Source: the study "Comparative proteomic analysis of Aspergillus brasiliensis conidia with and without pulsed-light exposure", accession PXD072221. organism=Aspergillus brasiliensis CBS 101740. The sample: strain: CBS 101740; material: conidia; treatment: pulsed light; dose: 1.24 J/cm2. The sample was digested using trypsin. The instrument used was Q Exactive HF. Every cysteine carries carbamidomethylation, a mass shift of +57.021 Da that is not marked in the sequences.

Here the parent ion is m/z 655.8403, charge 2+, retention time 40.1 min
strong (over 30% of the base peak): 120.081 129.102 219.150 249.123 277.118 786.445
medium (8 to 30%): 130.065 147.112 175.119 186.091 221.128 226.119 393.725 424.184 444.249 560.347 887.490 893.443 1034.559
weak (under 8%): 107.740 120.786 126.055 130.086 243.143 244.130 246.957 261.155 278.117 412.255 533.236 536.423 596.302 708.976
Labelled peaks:
120.081,imm F
175.119,y1
249.123,a2
277.118,b2
393.725,y7++
424.184,b3
444.249,y8++
560.347,y5
786.445,y7
887.490,y8
1034.559,y9
Rank 1: FEFTPEGISKR
Match confidence: confident
Modified residues: none
Mass error: -0.5 ppm
Matched intensity: 68%
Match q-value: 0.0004
From protein: Transketolase (ASPBRDRAFT_194499, A0A1L9UPI5)
Position in protein: 649-659
Organism: Aspergillus brasiliensis
Measured neutral mass: 1309.666 Da